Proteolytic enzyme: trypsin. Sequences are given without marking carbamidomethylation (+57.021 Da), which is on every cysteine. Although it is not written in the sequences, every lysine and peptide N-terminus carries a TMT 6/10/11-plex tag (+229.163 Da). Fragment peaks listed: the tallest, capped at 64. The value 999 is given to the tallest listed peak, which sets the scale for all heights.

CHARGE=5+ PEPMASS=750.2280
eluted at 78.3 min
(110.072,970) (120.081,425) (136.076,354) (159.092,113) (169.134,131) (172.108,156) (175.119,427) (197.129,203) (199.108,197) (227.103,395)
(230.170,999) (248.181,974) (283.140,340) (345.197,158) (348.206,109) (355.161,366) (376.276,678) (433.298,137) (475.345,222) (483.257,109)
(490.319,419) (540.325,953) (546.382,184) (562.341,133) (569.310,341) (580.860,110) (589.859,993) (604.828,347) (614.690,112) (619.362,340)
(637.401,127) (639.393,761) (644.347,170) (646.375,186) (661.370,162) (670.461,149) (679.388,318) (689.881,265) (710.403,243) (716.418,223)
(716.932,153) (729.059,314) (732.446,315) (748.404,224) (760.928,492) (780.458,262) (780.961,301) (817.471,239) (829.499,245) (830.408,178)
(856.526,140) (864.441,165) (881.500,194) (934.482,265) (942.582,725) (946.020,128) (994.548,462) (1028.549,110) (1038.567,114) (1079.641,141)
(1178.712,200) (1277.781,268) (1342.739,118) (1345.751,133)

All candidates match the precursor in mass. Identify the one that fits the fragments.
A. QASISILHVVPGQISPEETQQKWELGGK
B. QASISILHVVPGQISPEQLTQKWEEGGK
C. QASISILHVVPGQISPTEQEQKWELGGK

(B)

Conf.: 98%
Fragment annotation: 376.276 [y1], 433.298 [y2], 490.319 [y3], 619.362 [y4], 748.404 [y5], 934.482 [y6], 646.375 [y7++], 710.403 [y8++], 760.928 [y9++], 817.471 [y10++], 881.500 [y11++], 946.020 [y12++], 994.548 [y13++], 716.418 [b5], 829.499 [b6], 942.582 [b7], 1079.641 [b8], 540.325 [b8++], 1178.712 [b9], 589.859 [b9++], 1277.781 [b10], 639.393 [b10++], 780.458 [b13++], 580.860 [b9-H2O++], 169.134 [int VP-CO], 197.129 [int VP], 199.108 [int PE-CO], 227.103 [int PE], 283.140 [int PGQ], 355.161 [int PEQ], 483.257 [int PGQIS], 110.072 [H immonium], 159.092 [W immonium], 230.170 [intact tag], 780.961 [b13++ 13C]